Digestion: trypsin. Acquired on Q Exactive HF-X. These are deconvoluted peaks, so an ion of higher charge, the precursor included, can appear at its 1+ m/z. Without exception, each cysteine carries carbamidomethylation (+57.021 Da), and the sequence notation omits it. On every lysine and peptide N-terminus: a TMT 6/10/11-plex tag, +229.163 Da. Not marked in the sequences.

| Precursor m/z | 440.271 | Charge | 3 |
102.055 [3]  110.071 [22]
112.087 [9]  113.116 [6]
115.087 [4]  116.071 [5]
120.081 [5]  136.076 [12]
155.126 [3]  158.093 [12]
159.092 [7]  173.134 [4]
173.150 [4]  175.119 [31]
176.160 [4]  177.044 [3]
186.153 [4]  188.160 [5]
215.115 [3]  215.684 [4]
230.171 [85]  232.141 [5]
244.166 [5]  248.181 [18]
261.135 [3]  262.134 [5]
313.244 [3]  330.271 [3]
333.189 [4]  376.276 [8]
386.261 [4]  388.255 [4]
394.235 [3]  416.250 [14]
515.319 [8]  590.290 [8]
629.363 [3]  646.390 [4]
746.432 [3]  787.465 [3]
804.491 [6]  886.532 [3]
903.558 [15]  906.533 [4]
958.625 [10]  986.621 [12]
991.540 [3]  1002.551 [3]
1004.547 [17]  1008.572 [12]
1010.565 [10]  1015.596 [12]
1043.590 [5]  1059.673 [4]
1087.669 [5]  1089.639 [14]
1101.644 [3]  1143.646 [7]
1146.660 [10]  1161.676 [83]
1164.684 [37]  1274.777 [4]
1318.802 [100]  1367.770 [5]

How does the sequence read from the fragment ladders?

The neutral mass is 1317.791 Da for the 3+ precursor at m/z 440.271.

y ladder, read from the C-terminal end, beginning with water plus a proton (19.018):
y1 175.119: +156.101 = R
y2 232.141: +57.022 = G
y3 333.189: +101.048 = T
y5 804.491: +471.302 = a gap that fits K(+229.16) + N (order open)
y6 903.558: +99.067 = V
Beyond the last y ion, up to the whole peptide (MH+): 415.24 = W with the terminal +229.16

From the N-terminus, the b series, with one proton (1.007) as its origin:
b1 416.250: +415.243 = W with the terminal +229.16
b2 515.319: +99.069 = V
b3 629.363: +114.044 = N
b4 986.621: +357.258 = K(+229.16)
b5 1087.669: +101.048 = T
What is left from the last b ion to MH+ less water: 213.12 = a gap that fits G + R, or N + V (order open)

Spectrum assigned to WVNKTGR (calc. 1317.792 Da).

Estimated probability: 99%
Annotated peaks:
immonium R-NH3	112.087
y1-NH3	158.093
immonium W	159.092
y1	175.119
y2-NH3	215.115
whole tag	230.171
y2	232.141
y3	333.189
a1	388.255
y5-NH3^2+	394.235
b1	416.250
b2	515.319
b3	629.363
y5-NH3	787.465
y5	804.491
y6-NH3	886.532
y6	903.558
a4	958.625
b4	986.621
a5	1059.673
b5	1087.669
p	1318.802